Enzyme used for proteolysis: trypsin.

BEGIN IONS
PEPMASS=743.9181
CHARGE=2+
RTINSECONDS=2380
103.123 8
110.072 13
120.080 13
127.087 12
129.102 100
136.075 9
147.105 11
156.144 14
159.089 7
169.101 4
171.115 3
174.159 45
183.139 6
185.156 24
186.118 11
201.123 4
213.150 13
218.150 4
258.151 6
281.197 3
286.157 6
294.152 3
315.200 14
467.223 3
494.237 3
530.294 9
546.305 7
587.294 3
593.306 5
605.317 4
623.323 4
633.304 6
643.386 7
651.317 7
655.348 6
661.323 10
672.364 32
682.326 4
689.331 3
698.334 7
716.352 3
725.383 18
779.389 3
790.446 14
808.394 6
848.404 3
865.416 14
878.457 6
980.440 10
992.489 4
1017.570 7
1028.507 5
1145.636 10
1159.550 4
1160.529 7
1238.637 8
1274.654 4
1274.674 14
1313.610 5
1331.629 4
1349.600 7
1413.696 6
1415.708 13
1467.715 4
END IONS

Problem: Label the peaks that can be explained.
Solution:
218.150  y2 +AK
315.200  y3 +P
530.294  y5 +SQ
643.386  y6 +I
790.446  y7 +F
1017.570  y9 +NL
1145.636  y11 +GA
1274.674  y12 +E
129.102  y1-H2O
201.123  y2-NH3
120.080  F immonium

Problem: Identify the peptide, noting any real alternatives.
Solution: IVEGANLFISQPAK - 99%

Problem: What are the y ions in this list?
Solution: y2, y3, y5, y6, y7, y9, y11 and y12.

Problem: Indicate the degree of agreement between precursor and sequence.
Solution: The deviation from the calculated m/z of 743.9168 is +1.7 ppm.

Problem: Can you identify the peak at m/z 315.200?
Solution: Ion y3 is the peak at m/z 315.200: the last 3 residues (PAK), charge 1+.

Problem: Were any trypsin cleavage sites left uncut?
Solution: Missed sites: 0.